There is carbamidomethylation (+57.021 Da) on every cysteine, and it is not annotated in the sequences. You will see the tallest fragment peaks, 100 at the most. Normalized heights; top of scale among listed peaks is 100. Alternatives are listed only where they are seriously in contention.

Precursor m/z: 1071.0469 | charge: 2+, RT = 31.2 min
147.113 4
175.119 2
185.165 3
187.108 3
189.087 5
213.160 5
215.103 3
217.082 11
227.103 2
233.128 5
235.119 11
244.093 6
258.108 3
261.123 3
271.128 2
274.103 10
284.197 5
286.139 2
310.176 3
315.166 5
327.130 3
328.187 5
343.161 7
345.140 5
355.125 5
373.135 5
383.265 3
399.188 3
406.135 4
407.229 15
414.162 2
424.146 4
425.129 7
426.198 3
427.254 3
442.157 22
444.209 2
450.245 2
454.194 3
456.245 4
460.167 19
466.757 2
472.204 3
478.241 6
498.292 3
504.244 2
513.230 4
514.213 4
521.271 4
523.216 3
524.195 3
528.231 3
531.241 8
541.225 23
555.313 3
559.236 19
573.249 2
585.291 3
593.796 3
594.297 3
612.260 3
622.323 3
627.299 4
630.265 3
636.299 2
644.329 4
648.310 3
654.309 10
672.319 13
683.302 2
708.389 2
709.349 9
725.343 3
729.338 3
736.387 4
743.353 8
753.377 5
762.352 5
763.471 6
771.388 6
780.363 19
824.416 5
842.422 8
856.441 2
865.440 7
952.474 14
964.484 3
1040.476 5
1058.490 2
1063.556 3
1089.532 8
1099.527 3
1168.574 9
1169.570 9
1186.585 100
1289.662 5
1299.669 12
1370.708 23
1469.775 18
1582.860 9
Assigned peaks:
m/z 147.113: y1 +K
m/z 310.176: y2 +Y
m/z 407.229: y3 +P
m/z 521.271: y4 +N
m/z 622.323: y5 +T
m/z 709.349: y6 +S
m/z 865.440: y8 +GV
m/z 952.474: y9 +S
m/z 1089.532: y10 +H
m/z 1186.585: y11 +P
m/z 593.796: y11++
m/z 1299.669: y12 +I
m/z 1370.708: y13 +A
m/z 1469.775: y14 +V
m/z 1582.860: y15 +I
m/z 217.082: b2 +SE
m/z 274.103: b3 +G
m/z 345.140: b4 +A
m/z 460.167: b5 +D
m/z 559.236: b6 +V
m/z 672.319: b7 +I
m/z 771.388: b8 +V
m/z 842.422: b9 +A
m/z 504.244: y4-NH3
m/z 1168.574: y11-H2O
m/z 327.130: b4-H2O
m/z 442.157: b5-H2O
m/z 541.225: b6-H2O
m/z 654.309: b7-H2O
m/z 753.377: b8-H2O
m/z 824.416: b9-H2O
m/z 189.087: a2
m/z 531.241: a6
m/z 644.329: a7
m/z 185.165: internal-VI-CO
m/z 187.108: internal-VS
m/z 213.160: internal-VI
m/z 215.103: internal-DV
m/z 233.128: internal-PY-CO
m/z 235.119: internal-PH
m/z 244.093: internal-GAD
m/z 258.108: internal-EGA
m/z 261.123: internal-PY
m/z 284.197: internal-IVA
m/z 286.139: internal-ADV
m/z 328.187: internal-DVI
m/z 343.161: internal-GADV
m/z 373.135: internal-EGAD
m/z 383.265: internal-VIVA
m/z 427.254: internal-DVIV
m/z 478.241: internal-PHSGV
m/z 594.297: y11++ isotope
m/z 1169.570: y11-H2O isotope
Rank 1: SEGADVIVAIPHSGVSTNPYK, almost certain, 99%
Calculated mass: 2140.0800 Da | Precursor error: -0.4 ppm | Cleavages seen: 18 of 20 | Protein's organism: Aliivibrio salmonicida | Order not shown by the fragments: S1-E2, G14-V15

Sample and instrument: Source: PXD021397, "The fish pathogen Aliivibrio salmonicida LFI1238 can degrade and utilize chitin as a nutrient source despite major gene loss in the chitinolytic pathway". Taxonomy: Aliivibrio salmonicida LFI1238. Experimental condition: strain: LFI1238; medium: minimal medium with 1% beta-chitin as sole carbon source; time: mid-exponential phase. Protease used: trypsin. Spectra were recorded on Q Exactive using HCD fragmentation.